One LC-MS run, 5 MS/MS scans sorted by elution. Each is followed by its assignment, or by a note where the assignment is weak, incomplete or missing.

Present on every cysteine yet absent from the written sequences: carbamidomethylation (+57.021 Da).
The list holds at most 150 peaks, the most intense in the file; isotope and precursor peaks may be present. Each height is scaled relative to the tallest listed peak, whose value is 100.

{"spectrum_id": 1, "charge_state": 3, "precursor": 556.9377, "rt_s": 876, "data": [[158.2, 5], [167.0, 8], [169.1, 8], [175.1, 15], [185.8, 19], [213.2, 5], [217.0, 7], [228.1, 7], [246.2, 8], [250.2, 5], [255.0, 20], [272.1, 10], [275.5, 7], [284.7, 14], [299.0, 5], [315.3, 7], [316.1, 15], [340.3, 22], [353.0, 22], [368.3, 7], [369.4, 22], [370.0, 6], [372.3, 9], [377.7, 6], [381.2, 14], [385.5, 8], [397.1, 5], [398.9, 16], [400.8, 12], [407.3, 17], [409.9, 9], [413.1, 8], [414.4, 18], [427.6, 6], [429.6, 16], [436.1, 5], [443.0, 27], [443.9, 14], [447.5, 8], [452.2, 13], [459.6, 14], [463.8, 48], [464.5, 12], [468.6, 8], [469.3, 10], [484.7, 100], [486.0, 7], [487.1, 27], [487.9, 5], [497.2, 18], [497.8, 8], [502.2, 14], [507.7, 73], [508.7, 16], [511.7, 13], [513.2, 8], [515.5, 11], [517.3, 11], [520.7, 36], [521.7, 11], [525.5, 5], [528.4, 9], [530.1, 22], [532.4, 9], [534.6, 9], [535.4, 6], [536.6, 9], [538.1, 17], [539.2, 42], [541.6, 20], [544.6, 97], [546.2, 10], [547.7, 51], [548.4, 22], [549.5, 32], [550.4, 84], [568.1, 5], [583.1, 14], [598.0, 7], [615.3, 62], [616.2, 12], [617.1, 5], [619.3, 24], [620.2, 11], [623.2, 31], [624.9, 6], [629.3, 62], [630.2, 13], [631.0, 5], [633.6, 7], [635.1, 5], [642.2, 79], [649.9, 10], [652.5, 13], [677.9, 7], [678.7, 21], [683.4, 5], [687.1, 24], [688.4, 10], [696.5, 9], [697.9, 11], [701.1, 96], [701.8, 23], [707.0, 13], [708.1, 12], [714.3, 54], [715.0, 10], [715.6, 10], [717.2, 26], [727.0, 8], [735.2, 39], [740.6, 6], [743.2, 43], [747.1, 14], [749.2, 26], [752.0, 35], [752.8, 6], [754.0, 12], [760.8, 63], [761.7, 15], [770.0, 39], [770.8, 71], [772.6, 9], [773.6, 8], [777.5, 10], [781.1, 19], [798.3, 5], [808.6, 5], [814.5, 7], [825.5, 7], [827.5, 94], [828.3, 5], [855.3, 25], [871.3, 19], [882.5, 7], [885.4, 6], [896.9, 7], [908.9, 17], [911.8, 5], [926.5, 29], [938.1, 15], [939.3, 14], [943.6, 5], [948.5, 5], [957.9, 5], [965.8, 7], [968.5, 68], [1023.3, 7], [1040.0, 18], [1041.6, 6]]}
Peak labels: 484.7 (y(9)++); 642.2 (y(12)++); 770.8 (y(15)++); 968.5 (y(9)); 629.3 (y(5)); 463.8 (b(10)++); 743.2 (y(6)); 735.2 (y(14)++); 520.7 (b(11)++ or y(10)++); 926.5 (b(10)); 871.3 (y(8)); 175.1 (y(1)); 707.0 (y(13)++); 630.2 (y(5) 13C); 532.4 (y(4)); 368.3 (b(4)-H2O); 798.3 (b(8)); 683.4 (b(7)-H2O)
Peptide matches: {"KAGEPFAPGANPM(+31.99)HGR": "90%"}
Share of listed intensity explained: 23% | Observed mass: 1667.791 Da

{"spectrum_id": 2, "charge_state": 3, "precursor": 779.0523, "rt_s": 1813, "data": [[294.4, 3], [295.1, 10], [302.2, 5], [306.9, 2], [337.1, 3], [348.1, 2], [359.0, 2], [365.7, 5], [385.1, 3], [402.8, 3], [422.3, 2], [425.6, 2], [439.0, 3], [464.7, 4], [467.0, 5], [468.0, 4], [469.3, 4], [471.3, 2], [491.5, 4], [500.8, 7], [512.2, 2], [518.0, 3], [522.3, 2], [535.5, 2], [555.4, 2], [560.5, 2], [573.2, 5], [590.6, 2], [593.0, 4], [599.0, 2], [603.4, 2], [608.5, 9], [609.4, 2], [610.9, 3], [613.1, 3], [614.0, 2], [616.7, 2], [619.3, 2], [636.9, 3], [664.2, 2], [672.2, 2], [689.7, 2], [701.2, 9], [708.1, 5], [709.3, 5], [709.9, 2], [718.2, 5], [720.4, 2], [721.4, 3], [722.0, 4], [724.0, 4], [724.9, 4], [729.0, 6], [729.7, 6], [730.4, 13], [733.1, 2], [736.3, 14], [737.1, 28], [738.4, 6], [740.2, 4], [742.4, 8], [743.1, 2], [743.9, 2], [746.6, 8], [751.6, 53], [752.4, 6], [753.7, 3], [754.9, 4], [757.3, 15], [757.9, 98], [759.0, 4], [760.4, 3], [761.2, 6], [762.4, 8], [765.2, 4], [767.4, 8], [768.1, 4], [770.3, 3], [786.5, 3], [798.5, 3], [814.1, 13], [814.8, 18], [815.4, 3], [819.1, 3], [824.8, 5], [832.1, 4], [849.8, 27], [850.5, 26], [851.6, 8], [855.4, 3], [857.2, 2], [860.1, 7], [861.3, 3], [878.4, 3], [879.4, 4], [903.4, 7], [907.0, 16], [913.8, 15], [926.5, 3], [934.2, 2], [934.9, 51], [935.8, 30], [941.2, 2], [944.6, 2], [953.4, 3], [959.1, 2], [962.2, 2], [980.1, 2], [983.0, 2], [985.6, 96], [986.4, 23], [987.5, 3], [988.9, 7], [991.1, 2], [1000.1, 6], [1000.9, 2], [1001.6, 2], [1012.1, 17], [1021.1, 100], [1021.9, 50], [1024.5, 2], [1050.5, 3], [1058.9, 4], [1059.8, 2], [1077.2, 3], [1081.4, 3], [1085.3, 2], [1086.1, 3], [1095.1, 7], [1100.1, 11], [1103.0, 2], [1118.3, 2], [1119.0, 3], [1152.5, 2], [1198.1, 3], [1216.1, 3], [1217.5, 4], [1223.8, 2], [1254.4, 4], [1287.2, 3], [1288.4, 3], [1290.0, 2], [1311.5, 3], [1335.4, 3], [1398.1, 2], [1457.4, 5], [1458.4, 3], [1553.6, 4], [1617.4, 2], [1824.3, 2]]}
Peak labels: 1021.1 (y(21)++); 985.6 (y(20)++); 934.9 (y(19)++); 849.8 (y(17)++); 814.8 (y(16)++); 1012.1 (y(21)-H2O++); 913.8 (y(8)); 295.1 (b(2)); 701.2 (y(13)++); 608.5 (y(5)); 729.7 (y(14)++); 609.4 (y(5) 13C)
Peptide matches: {"M(+31.99)MATGIAGIGLATDSM(+15.99)SAVKYAK": "55%", "MM(+31.99)ATGIAGIGLATDSM(+15.99)SAVKYAK": "30%"}
Observed mass: 2334.135 Da

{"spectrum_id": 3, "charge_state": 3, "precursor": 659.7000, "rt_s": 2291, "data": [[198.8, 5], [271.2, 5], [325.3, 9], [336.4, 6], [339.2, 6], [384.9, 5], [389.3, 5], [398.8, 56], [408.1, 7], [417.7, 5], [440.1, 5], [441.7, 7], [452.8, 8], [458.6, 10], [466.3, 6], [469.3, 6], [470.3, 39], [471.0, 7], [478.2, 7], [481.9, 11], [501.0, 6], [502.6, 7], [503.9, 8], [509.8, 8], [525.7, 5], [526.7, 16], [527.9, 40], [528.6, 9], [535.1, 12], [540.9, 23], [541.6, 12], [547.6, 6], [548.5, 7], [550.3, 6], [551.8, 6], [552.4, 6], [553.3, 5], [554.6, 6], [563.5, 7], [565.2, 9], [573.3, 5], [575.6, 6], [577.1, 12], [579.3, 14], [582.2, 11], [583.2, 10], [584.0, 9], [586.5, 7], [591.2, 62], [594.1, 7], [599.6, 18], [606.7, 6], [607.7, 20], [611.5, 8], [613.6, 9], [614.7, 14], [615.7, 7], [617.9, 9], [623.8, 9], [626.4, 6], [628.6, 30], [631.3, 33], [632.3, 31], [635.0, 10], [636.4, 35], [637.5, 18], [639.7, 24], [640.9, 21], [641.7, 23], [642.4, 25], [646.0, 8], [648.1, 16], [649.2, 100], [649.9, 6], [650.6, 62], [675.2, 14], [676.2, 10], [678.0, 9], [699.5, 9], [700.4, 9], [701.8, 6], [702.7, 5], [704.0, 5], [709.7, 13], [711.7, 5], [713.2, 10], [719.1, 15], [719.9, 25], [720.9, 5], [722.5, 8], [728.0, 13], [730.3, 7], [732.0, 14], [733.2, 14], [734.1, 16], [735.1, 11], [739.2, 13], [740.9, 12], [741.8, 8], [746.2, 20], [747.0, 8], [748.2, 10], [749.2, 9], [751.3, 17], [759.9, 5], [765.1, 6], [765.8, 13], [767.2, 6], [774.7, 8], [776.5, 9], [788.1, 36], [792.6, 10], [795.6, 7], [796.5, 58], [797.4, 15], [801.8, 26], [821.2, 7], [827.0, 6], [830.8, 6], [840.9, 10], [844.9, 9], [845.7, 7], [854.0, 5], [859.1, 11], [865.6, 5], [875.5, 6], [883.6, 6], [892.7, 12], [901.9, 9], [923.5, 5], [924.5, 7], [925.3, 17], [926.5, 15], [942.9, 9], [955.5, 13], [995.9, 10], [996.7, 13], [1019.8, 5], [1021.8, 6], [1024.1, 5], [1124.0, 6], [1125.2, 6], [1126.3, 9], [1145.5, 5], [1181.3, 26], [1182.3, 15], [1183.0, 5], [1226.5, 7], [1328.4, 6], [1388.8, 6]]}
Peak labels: 649.2 (y(5)); 591.2 (b(11)++); 796.5 (y(6)); 398.8 (y(6)++); 751.3 (b(7)); 925.3 (y(7)); 526.7 (b(10)++); 797.4 (y(6) 13C); 719.1 (y(12)++); 535.1 (y(4)-NH3); 713.2 (b(13)++); 901.9 (b(16)++); 613.6 (y(10)++); 1226.5 (y(10))
Peptide matches: {"ALKQ(+0.98)VIPTEAEFPYTIR": "90%"}
Share of listed intensity explained: 21% | Observed mass: 1976.078 Da

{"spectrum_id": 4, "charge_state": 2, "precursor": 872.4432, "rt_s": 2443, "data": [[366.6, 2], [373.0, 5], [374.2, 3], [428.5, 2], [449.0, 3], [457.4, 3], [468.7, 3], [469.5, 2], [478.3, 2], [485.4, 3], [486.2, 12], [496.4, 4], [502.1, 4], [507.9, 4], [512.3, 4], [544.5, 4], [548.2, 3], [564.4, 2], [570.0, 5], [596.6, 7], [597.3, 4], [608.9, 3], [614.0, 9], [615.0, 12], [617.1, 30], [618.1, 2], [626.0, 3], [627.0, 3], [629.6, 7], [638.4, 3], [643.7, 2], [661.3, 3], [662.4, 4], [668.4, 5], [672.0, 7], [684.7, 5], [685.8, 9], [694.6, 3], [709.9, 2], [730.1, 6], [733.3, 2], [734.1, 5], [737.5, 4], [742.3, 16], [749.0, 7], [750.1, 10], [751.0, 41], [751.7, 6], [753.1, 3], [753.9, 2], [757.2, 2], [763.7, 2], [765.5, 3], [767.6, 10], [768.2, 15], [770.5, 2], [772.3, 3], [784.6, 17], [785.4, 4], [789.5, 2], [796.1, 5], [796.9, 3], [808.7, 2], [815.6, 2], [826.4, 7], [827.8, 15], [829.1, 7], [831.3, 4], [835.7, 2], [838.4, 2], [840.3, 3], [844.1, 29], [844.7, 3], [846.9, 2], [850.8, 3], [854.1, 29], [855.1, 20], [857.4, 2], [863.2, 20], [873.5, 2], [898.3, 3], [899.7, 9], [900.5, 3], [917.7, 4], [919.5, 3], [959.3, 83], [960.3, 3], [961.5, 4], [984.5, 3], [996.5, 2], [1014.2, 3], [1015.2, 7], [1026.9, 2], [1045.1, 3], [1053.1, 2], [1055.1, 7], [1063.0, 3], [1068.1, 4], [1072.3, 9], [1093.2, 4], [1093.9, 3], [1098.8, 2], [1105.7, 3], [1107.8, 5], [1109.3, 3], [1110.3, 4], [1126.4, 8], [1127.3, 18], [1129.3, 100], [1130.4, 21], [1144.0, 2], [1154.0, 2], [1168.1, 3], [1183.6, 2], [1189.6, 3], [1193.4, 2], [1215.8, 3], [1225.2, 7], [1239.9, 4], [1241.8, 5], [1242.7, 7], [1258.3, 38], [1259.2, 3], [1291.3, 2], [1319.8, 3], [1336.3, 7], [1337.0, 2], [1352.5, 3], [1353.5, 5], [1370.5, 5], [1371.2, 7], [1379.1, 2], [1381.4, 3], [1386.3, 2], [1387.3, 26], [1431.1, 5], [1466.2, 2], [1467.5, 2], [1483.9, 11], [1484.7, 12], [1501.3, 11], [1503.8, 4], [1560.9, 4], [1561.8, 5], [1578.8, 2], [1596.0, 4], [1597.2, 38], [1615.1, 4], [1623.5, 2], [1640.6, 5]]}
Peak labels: 1129.3 (y(10)); 959.3 (y(8)); 751.0 (y(13)++); 1258.3 (y(11)); 617.1 (y(5)); 844.1 (y(7)); 1387.3 (y(12)); 1130.4 (y(10) 13C); 863.2 (parent-H2O++); 1127.3 (b(10)); 742.3 (y(13)-H2O++); 768.2 (b(7)-NH3); 486.2 (b(4)); 1484.7 (b(13) or y(13)-NH3); 615.0 (b(5)); 1501.3 (y(13)); 1072.3 (y(9)); 1371.2 (b(12)); 672.0 (b(6)); 730.1 (y(6)); 373.0 (y(3)); 1370.5 (y(12)-NH3); 502.1 (y(4)); 1110.3 (b(10)-NH3); 1014.2 (b(9)); 960.3 (y(8) 13C); 1259.2 (y(11) 13C); 1109.3 (b(10)-H2O); 1467.5 (b(13)-NH3); 618.1 (y(5) 13C)
Peptide matches: {"IENQ(+0.98)EGLDNIDEILK": "80%", "IEN(+0.98)QEGLDNIDEILK": "15%"}
Observed mass: 1742.872 Da

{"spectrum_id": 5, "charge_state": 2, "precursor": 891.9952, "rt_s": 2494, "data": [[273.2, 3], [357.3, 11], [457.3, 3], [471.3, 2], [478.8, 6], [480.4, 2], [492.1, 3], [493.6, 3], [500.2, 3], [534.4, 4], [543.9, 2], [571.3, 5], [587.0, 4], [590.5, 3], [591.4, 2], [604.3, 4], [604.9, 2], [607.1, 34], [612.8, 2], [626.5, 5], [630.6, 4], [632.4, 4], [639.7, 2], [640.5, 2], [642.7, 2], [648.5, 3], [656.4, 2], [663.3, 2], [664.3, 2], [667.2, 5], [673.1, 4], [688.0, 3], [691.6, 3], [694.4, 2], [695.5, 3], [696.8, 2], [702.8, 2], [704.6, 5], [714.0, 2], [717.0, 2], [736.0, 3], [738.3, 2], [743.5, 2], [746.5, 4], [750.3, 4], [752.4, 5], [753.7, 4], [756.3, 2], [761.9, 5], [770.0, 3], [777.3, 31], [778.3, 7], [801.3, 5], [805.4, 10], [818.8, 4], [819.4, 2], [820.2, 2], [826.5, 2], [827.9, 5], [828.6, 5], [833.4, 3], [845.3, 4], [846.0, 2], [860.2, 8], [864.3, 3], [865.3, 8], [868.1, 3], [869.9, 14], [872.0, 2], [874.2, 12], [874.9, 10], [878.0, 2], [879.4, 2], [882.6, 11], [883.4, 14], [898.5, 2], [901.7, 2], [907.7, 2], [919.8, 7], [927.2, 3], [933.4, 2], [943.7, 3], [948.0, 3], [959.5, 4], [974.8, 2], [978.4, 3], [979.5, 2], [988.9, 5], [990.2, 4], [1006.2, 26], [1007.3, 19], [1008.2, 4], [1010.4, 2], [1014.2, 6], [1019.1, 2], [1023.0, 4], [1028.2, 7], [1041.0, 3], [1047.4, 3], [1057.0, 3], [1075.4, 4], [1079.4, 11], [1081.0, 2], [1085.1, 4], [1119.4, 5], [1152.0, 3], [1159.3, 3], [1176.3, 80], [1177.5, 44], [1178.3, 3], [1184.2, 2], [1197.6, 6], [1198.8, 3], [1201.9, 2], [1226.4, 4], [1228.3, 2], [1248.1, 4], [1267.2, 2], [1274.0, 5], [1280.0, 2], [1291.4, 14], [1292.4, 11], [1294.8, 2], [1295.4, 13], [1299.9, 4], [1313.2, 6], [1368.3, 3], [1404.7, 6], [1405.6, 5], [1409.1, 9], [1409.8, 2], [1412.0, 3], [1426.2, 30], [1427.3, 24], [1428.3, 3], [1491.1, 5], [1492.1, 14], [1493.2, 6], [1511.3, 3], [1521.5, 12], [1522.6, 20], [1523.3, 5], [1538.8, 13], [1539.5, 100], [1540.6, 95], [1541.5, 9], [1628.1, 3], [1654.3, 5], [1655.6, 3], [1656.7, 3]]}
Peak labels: 1539.5 (b(14)); 1540.6 (b(14) 13C); 1176.3 (y(11)); 1177.5 (y(11) 13C); 607.1 (b(5)); 777.3 (b(7)); 1426.2 (b(13)); 1006.2 (y(9)); 1427.3 (b(13) 13C); 1522.6 (b(14)-NH3); 1007.3 (y(9) 13C); 1291.4 (y(12)); 1295.4 (b(12)-H2O); 1521.5 (b(14)-H2O); 882.6 (parent-H2O++); 1079.4 (b(10)); 357.3 (y(3)); 1292.4 (y(12) 13C); 805.4 (y(7)); 778.3 (b(7) 13C); 1404.7 (y(13)); 1119.4 (y(10)); 1405.6 (y(13) 13C); 1226.4 (b(11)); 492.1 (b(4)); 978.4 (b(9)); 864.3 (b(8)); 979.5 (b(9) 13C)
Peptide matches: {"KYSLDGISNTFSIIPK": "99%"}
Share of listed intensity explained: 57% | Observed mass: 1781.976 Da

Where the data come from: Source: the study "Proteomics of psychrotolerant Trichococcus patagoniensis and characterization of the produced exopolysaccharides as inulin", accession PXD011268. The sample under study is from Trichococcus patagoniensis. Conditions of this sample: strain: DSM 18806T; material: cells; treatment: growth at 0 °C; extract: French press lysate, in-gel tryptic digest; fraction: gel slice b. Enzyme: trypsin. Fragmentation was carried out by CID, with LTQ Orbitrap as the instrument. Expect fragment mass errors of up to 0.5 m/z.